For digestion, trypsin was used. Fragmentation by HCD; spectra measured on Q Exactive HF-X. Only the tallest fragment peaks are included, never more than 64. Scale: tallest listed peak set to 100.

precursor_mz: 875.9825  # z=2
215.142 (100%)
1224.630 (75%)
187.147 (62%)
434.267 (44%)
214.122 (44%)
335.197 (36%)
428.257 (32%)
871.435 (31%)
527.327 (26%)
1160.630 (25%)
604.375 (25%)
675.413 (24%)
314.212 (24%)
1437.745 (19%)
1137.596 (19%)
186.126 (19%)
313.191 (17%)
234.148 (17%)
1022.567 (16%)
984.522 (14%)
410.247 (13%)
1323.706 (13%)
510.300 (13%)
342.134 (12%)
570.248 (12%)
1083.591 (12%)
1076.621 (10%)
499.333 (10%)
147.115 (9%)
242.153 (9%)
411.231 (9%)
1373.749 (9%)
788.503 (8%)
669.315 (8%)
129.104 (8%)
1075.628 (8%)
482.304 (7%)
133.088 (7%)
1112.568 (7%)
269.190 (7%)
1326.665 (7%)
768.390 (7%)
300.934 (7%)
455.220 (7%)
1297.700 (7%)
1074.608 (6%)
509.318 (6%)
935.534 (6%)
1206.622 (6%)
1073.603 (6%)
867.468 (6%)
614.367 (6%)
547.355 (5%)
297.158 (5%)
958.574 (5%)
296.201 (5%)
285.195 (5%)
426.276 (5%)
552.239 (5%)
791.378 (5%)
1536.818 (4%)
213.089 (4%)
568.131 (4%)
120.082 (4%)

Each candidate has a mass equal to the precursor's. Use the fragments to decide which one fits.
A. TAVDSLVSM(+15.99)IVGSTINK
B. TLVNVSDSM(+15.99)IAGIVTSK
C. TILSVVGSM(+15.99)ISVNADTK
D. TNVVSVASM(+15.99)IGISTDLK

Option: B; peptide: TLVNVSDSM(+15.99)IAGIVTSK.

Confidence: confident, 99%
Identified fragments:
mz,ion
129.104,y1-H2O
147.115,y1
186.126,int. VN-CO
187.147,a2
214.122,int. VN
215.142,b2
234.148,y2
242.153,int. IAG
296.201,b3-H2O
313.191,int. VNV
314.212,b3
335.197,y3
410.247,b4-H2O
411.231,b4-NH3
426.276,int. LVNV
428.257,b4
434.267,y4
499.333,a5
509.318,b5-H2O
510.300,b5-NH3
527.327,b5
547.355,y5
604.375,y6
675.413,y7
788.503,y8
867.468,p-NH3++
935.534,y9
958.574,y10-CH4SO
1022.567,y10
1073.603,y11-CH4SO
1074.608,y11-CH4SO iso1
1137.596,y11
1160.630,y12-CH4SO
1206.622,y12-H2O
1224.630,y12
1323.706,y13
1373.749,y14-CH4SO
1437.745,y14
1536.818,y15